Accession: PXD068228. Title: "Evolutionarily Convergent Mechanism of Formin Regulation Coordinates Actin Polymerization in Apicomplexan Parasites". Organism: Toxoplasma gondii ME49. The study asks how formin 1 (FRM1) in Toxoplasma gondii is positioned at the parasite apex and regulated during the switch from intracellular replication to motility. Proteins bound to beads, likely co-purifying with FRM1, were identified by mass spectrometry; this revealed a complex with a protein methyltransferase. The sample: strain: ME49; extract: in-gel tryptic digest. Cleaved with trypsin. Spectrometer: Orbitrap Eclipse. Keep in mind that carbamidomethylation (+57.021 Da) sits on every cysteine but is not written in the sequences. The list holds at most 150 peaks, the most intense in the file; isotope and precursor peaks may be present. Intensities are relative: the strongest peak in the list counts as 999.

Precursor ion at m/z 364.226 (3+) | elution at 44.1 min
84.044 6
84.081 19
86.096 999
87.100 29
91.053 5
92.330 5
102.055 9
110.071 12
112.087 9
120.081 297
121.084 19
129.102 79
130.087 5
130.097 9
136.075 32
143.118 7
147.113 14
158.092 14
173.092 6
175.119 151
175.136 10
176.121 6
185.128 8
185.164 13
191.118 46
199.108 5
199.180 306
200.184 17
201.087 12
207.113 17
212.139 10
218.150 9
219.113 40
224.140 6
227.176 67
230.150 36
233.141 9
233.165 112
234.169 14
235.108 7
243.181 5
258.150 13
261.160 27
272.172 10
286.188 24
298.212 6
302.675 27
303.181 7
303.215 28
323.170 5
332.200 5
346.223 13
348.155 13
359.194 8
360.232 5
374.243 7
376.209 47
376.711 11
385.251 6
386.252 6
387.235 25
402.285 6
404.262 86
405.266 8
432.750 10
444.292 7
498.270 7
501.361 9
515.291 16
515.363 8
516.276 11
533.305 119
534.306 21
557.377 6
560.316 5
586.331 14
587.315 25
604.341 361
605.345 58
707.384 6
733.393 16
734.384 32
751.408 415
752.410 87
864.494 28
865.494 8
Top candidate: ILIFAETKR (0.99)
Calculated mass: 1089.6546 Da | Bonds covered: 7 of 8 | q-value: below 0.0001 | Source protein: RNA helicase (DDX17, S8EZK1) | Protein's organism: Toxoplasma gondii | Order not shown by the fragments: none
Ions assigned: 86.096 -> immonium L/I | 751.408 -> y6 | 604.341 -> y5 | 199.180 -> a2 | 120.081 -> immonium F | 175.119 -> y1 | 533.305 -> y4 | 233.165 -> internal-IF-CO | 752.410 -> y6 13C | 404.262 -> y3 | 227.176 -> b2 | 605.345 -> y5 13C | 376.209 -> y6(2+) | 191.118 -> internal-FA-CO | 219.113 -> internal-FA | 230.150 -> internal-TK | 734.384 -> y6-NH3 | 87.100 -> immonium L/I 13C | 303.215 -> y2 | 864.494 -> y7 | 261.160 -> internal-IF | 302.675 -> y5(2+) | 587.315 -> y5-NH3 | 387.235 -> y3-NH3 | 286.188 -> y2-NH3 | 534.306 -> y4 13C | 121.084 -> immonium F 13C | 84.081 -> immonium K-NH3 | 200.184 -> a2 13C | 733.393 -> y6-H2O | 515.291 -> y4-H2O | 586.331 -> y5-H2O | 158.092 -> y1-NH3 | 234.169 -> internal-IF-CO 13C | 258.150 -> y4-H2O(2+) | 348.155 -> internal-FAE | 201.087 -> internal-AE | 376.711 -> y6(2+) 13C | 516.276 -> y4-NH3 | 212.139 -> internal-TK-H2O | 432.750 -> y7(2+) | 112.087 -> immonium R-NH3 | 102.055 -> immonium E | 405.266 -> y3 13C | 865.494 -> y7 13C | 359.194 -> internal-ETK | 374.243 -> internal-LIF | 84.044 -> immonium E-H2O | 173.092 -> internal-AE-CO | 386.252 -> y3-H2O | 176.121 -> y1 13C | 332.200 -> internal-IFA